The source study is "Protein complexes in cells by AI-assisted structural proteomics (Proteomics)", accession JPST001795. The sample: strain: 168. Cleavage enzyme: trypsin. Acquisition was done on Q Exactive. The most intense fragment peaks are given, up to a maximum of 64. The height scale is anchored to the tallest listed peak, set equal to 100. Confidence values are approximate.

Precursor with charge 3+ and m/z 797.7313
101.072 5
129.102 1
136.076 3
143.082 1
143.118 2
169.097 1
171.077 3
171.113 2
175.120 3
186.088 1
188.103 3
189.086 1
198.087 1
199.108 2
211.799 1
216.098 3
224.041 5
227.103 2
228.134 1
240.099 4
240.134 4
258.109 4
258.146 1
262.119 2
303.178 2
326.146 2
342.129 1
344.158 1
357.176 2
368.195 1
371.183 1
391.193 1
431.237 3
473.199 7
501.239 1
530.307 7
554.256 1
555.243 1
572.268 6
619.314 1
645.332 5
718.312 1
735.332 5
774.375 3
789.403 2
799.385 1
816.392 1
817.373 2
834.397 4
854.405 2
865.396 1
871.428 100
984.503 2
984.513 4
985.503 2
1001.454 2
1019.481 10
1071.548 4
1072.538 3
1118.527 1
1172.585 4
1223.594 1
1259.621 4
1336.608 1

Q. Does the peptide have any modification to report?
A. Negative.

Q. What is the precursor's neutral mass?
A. It comes to 2390.172 Da, via (m/z − 1.00728) × 3.

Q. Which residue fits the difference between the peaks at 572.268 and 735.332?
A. The gap is 163.064, which matches tyrosine (Y), residue mass 163.063.

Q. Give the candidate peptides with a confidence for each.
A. NTQEVYVQGLSTSLPEDVQQR
Certainty: 0.99
Could also be: none in contention

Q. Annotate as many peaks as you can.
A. immonium Q 101.072 | immonium Y 136.076 | internal GL-28 143.118 | internal ST-18 171.077 | internal GL 171.113 | y1 175.120 | internal QG 186.088 | a2 188.103 | internal ST 189.086 | b2-18 198.087 | internal PE-28 199.108 | b2 216.098 | internal PE 227.103 | internal VQ 228.134 | internal QE-18 240.099 | internal GLS-18 240.134 | internal QE 258.109 | internal GLS 258.146 | y2 303.178 | b3-18 326.146 | internal PED 342.129 | b3 344.158 | internal QEV 357.176 | y3 431.237 | b4 473.199 | y4 530.307 | b5-18 554.256 | b5-17 555.243 | b5 572.268 | y5 645.332 | b6-17 718.312 | b6 735.332 | y6 774.375 | b7-18 816.392 | b7-17 817.373 | b7 834.397 | y7-17 854.405 | y7 871.428 | y8 984.513 | b9 1019.481 | y9 1071.548 | y10 1172.585 | y11 1259.621